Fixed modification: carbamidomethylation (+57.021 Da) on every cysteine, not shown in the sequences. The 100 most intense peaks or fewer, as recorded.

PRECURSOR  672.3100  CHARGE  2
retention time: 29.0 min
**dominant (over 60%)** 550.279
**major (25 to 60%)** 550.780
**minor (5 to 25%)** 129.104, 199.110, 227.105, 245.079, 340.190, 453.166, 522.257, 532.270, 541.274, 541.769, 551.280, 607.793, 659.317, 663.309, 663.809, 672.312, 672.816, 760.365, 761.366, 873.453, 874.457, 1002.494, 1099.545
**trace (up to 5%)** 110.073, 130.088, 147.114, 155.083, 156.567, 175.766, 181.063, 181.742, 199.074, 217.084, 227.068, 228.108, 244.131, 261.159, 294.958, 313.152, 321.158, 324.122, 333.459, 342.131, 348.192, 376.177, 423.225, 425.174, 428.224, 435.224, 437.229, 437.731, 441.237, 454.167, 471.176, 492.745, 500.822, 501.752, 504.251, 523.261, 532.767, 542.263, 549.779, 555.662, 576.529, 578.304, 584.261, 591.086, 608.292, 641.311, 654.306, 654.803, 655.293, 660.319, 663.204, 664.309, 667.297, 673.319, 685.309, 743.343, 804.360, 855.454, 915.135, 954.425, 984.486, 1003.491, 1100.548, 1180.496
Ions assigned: 147.114 y1 +K, 261.159 y2 +N, 348.192 y3 +S, 435.224 y4 +S, 522.257 y5 +S, 659.317 y6 +H, 760.365 y7 +T, 873.453 y8 +L, 437.229 y8(2+), 1002.494 y9 +E, 501.752 y9(2+), 1099.545 y10 +P, 550.279 y10(2+), 607.793 y11(2+) +D, 245.079 b2 +ED, 342.131 b3 +P, 471.176 b4 +E, 584.261 b5 +L, 685.309 b6 +T, 129.104 y1-H2O, 130.088 y1-NH3, 244.131 y2-NH3, 504.251 y5-H2O, 641.311 y6-H2O, 321.158 y6-H2O(2+), 743.343 y7-NH3, 428.224 y8-H2O(2+), 984.486 y9-H2O, 492.745 y9-H2O(2+), 541.274 y10-H2O(2+), 227.068 b2-H2O, 324.122 b3-H2O, 453.166 b4-H2O, 667.297 b6-H2O, 804.360 b7-H2O, 1180.496 b11-NH3, 217.084 a2, 663.309 precursor-H2O(2+), 672.312 precursor(2+), 199.110 internal-PE-CO, 227.105 internal-PE, 340.190 internal-PEL, 441.237 internal-PELT, 110.073 Imm-H, 228.108 internal-PE M+1, 437.731 y8(2+) M+1, 454.167 b4-H2O M+1, 523.261 y5 M+1, 550.780 y10(2+) M+1, 551.280 y10(2+) M+2, 608.292 y11(2+) M+1, 660.319 y6 M+1, 663.809 precursor-H2O(2+) M+1, 664.309 precursor-H2O(2+) M+2, 672.816 precursor(2+) M+1, 673.319 precursor(2+) M+2, 761.366 y7 M+1, 874.457 y8 M+1, 1003.491 y9 M+1, 1100.548 y10 M+1
Match: EDPELTHSSSNK - high
Modifications: none
Monoisotopic mass: 1342.6001 Da
Matched intensity: 91%
Bonds covered: 11 of 11
Organism: Homo sapiens
Measured neutral mass: 1342.605 Da

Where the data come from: The sample originates from Homo sapiens. How were the ions fragmented? By HCD.